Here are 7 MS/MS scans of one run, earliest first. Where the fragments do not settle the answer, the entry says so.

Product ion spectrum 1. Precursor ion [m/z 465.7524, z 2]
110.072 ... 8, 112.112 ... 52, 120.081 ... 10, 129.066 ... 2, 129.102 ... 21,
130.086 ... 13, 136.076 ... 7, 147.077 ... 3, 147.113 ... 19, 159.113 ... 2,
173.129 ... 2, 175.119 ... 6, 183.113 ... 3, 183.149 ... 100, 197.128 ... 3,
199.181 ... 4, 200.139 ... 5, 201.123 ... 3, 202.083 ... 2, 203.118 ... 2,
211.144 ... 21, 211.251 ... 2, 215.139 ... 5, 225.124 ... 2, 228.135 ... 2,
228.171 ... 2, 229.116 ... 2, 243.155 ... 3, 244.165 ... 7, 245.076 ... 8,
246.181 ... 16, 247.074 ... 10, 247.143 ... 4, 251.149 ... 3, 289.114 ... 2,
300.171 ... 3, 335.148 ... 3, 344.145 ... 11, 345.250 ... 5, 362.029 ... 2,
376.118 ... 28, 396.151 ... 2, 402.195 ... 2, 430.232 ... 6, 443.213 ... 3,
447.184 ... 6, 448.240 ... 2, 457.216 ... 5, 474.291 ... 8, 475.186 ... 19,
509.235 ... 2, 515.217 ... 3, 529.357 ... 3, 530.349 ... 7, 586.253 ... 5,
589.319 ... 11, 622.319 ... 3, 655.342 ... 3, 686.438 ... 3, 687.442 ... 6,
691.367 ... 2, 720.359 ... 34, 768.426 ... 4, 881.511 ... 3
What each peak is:
y(1) +K 147.11
y(2) +V 246.18
y(3) +V 345.25
y(4) +E 474.29
y(5) +D 589.32
y(6) +M 720.36
b(2) +(+26)-AL 211.14
b(4) +MD 457.22
b(5) +E 586.25
y(1)-H2O 129.10
y(1)-NH3 130.09
y(2)-H2O 228.17
a(2) 183.15
int(EV-CO) 201.12
int(EV) 229.12
int(DE) 245.08
int(MD) 247.07
int(DEV) 344.15
int(MDE) 376.12
int(DEVV) 443.21
int(MDEV) 475.19
Leading candidate: (+26)-ALMDEVVK
Conf.: fairly confident, 85%

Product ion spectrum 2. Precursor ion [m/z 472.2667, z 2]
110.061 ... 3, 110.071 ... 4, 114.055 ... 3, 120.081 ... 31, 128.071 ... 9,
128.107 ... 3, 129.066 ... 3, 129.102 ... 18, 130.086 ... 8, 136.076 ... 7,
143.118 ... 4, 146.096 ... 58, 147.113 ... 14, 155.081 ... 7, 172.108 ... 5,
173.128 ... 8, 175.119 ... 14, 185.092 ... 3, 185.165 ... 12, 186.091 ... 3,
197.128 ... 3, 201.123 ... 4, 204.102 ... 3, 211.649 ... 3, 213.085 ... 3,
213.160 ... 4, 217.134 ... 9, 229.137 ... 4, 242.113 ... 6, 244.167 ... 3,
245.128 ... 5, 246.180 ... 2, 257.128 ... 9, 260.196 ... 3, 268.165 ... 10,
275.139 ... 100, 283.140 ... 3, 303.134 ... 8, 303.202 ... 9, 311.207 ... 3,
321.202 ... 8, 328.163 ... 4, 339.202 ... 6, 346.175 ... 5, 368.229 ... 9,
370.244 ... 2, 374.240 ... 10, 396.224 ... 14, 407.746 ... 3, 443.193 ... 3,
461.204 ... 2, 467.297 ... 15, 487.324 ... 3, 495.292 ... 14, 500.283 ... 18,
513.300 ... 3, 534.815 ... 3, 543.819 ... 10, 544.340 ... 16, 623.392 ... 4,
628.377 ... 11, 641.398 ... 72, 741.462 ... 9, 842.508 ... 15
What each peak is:
y(1) +K 147.11
y(2) +V 246.18
y(3) +G 303.20
y(4) +A 374.24
y(5) +L 487.32
y(5)^2 244.17
y(6) +G 544.34
y(7) +P 641.40
y(7)^2 321.20
b(2) +(+26)-EF 303.13
y(1)-H2O 129.10
y(1)-NH3 130.09
a(1) 128.07
a(2) 275.14
int(AG) 129.07
int(PG) 155.08
int(FP-CO) 217.13
int(FP) 245.13
int(PGL) 268.17
int(PGLA) 339.20
int(PGLAG) 396.22
int(PGLAGV) 495.29
imm F 120.08
Leading candidate: (+26)-EFPGLAGVK
Conf.: leaning, 75%

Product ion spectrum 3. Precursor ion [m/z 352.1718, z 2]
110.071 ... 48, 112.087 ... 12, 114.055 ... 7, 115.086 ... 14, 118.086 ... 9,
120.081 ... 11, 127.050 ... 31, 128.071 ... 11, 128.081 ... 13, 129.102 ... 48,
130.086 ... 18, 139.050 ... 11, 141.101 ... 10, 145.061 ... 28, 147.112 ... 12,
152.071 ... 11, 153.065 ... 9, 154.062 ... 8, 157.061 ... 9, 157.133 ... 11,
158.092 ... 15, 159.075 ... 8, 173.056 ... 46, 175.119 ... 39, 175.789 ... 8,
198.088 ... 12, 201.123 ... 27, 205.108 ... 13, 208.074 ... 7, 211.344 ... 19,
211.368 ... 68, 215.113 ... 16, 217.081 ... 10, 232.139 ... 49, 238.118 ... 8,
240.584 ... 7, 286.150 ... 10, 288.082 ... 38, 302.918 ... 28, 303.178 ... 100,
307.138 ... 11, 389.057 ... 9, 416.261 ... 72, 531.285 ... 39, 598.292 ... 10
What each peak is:
y(1) +R 175.12
y(2) +G 232.14
y(3) +A 303.18
y(4) +L 416.26
y(5) +D 531.29
b(2) +DG 173.06
b(3) +D 288.08
y(1)-NH3 158.09
y(2)-NH3 215.11
y(3)-NH3 286.15
a(2) 145.06
imm R-NH3 112.09
Leading candidate: DGDLAGR
Conf.: confident, 98%

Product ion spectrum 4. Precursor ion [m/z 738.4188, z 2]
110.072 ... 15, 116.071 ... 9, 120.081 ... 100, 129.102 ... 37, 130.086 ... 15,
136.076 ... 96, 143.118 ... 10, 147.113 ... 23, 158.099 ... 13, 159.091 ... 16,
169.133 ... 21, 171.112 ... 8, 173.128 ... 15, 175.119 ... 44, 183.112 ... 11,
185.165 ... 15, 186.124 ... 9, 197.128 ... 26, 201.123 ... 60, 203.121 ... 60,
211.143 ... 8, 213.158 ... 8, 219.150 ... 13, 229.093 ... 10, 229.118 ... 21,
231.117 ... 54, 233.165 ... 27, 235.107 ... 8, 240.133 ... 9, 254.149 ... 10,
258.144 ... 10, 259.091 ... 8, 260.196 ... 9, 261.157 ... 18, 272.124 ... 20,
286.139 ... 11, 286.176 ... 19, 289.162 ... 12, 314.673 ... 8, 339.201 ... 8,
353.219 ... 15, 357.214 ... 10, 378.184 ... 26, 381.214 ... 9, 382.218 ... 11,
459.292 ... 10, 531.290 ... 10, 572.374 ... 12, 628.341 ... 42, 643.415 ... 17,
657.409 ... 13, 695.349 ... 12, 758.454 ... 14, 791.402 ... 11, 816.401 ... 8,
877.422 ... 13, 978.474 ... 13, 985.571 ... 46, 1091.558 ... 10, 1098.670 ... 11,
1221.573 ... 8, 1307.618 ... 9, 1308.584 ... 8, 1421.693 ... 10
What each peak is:
y(1) +K 147.11
y(2) +I 260.20
y(4) +AQ 459.29
y(5) +L 572.37
y(6) +A 643.42
y(9) +N(deam)NI 985.57
y(10) +I 1098.67
b(2) +MV 231.12
b(3) +F 378.18
y(1)-H2O 129.10
y(1)-NH3 130.09
b(7)-NH3 816.40
a(2) 203.12
imm F 120.08
Leading candidate: MVFIN(deam)NIALAQIK
Conf.: leaning, 70%
Alternatives: MVFINN(deam)IALAQIK (doubtful, 30%)

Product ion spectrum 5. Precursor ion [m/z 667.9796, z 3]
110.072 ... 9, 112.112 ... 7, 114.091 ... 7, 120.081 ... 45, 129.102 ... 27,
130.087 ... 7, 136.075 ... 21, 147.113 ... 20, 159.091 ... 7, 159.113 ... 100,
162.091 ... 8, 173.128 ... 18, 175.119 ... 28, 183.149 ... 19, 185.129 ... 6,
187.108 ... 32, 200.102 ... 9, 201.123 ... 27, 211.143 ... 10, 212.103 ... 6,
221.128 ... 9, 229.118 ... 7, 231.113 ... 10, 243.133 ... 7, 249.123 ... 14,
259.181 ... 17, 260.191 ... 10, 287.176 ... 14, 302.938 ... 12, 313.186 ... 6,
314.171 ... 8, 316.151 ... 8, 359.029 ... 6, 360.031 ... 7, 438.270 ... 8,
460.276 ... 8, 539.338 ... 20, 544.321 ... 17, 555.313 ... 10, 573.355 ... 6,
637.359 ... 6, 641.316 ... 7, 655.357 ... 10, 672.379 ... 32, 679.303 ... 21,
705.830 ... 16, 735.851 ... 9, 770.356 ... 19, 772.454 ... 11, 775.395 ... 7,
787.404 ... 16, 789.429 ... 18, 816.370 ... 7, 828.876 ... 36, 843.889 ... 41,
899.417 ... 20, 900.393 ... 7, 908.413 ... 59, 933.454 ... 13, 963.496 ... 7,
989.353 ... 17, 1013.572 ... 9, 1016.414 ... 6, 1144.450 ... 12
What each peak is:
y(1) +R 175.12
y(5) 544.32
y(6) +Q 672.38
y(7) +D 787.40
y(9) +IL 1013.57
y(11)^2 +MD(na) 641.32
y(12)^2 +E 705.83
y(13)^2 +E 770.36
y(14)^2 +F 843.89
y(15)^2 +E 908.41
b(2) +SV 187.11
b(3) +E 316.15
b(8) 989.35
y(6)-NH3 655.36
y(15)-H2O^2 899.42
a(2) 159.11
int(AL) 185.13
int(VE-CO) 201.12
int(VE) 229.12
int(ALQ) 313.19
imm F 120.08
Leading candidate: SVEFEEMDILDQGALQR plus a sodium ion in place of a proton (+21.982 Da), site not determined
Conf.: fairly confident, 90%

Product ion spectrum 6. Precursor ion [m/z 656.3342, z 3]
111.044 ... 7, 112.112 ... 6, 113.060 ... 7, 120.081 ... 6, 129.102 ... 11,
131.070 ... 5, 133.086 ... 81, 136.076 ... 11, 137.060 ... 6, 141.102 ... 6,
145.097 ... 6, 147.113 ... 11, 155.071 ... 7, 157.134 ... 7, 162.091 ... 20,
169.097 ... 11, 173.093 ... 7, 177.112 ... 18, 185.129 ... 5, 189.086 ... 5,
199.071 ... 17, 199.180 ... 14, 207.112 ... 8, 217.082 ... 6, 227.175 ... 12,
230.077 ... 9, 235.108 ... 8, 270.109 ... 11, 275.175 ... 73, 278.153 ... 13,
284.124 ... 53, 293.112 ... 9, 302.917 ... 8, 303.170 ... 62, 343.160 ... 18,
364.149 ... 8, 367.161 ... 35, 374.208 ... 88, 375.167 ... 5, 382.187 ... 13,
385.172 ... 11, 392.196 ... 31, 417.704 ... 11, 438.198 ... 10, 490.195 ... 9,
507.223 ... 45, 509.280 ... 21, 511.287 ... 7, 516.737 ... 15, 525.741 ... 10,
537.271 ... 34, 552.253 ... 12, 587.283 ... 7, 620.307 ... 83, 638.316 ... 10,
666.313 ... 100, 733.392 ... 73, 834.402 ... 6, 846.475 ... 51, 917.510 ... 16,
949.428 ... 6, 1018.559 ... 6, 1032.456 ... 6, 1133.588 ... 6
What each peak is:
y(1) +K 147.11
y(2) +M 278.15
y(3) +N 392.20
y(4) +D 507.22
y(5) +L 620.31
y(6) +L 733.39
y(7) +L 846.48
y(8) +A 917.51
y(9) +T 1018.56
y(10) +D 1133.59
b(2) +(+26)-LY 303.17
b(3) +A 374.21
b(4) +Y 537.27
b(5) +E 666.31
b(7) +PA 834.40
b(8) +D 949.43
y(1)-H2O 129.10
y(3)-NH3 375.17
y(4)-NH3 490.20
a(1) 112.11
a(2) 275.18
a(5) 638.32
int(PA-CO) 141.10
int(TA-CO) 145.10
int(AL-CO) 157.13
int(PA) 169.10
int(TA) 173.09
int(AL) 185.13
int(DT-CO) 189.09
int(DT-H2O) 199.07
int(LL-CO) 199.18
int(YA-CO) 207.11
int(DT) 217.08
int(LL) 227.18
int(DN) 230.08
int(YA) 235.11
int(PAD) 284.12
int(YE) 293.11
int(LDN) 343.16
int(AYE) 364.15
int(PADT) 385.17
imm Y 136.08
Leading candidate: (+26)-LYAYEPADTALLLDNMK
Conf.: fairly confident, 90%

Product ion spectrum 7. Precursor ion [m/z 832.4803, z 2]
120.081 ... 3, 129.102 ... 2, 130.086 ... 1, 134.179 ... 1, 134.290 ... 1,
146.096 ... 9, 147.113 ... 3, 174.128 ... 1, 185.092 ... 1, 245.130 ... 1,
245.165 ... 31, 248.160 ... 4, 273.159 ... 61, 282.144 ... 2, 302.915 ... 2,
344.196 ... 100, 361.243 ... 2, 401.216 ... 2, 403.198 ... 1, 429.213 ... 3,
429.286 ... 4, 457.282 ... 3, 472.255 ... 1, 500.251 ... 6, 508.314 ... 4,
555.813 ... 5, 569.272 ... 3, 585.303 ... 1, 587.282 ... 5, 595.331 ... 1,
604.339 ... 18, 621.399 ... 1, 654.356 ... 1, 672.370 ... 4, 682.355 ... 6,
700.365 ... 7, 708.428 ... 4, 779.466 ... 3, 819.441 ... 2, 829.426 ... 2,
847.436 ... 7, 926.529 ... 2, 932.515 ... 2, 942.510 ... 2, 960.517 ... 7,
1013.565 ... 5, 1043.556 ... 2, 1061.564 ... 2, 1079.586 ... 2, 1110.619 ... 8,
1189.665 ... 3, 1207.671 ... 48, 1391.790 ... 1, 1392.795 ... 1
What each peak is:
y(1) +K 147.11
y(2) +T 248.16
y(3) +L 361.24
y(4) +F 508.31
y(5) +I 621.40
y(6) +S 708.43
y(7) +A 779.47
y(8) +F 926.53
y(9) +S 1013.57
y(10) +P 1110.62
y(10)^2 555.81
y(11) +P 1207.67
y(11)^2 604.34
y(13) +AI 1391.79
b(2) +(+26)-VF 273.16
b(3) +A 344.20
b(4) +I 457.28
b(10) 1043.56
y(1)-H2O 129.10
y(1)-NH3 130.09
y(11)-H2O 1189.67
y(11)-H2O^2 595.33
a(2) 245.17
a(4) 429.29
int(PS) 185.09
int(PPS) 282.14
int(PSFA) 403.20
int(PPSF) 429.21
int(PPSFA) 500.25
int(PPSFAS) 587.28
imm F 120.08
y(13) 13C 1392.80
Leading candidate: (+26)-VFAIPPSFASIFLTK
Conf.: fairly confident, 85%

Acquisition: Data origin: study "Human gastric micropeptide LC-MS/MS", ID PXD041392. Biological source: Homo sapiens. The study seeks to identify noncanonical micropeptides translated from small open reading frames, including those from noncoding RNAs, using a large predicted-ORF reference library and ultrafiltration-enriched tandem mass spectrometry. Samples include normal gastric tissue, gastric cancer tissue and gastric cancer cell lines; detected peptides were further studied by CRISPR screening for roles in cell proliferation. The sample: extract: 3-10 kDa ultrafiltration fraction. Digestion was done with trypsin. Mass spectrometer: Orbitrap Fusion Lumos. Fragmentation method: HCD.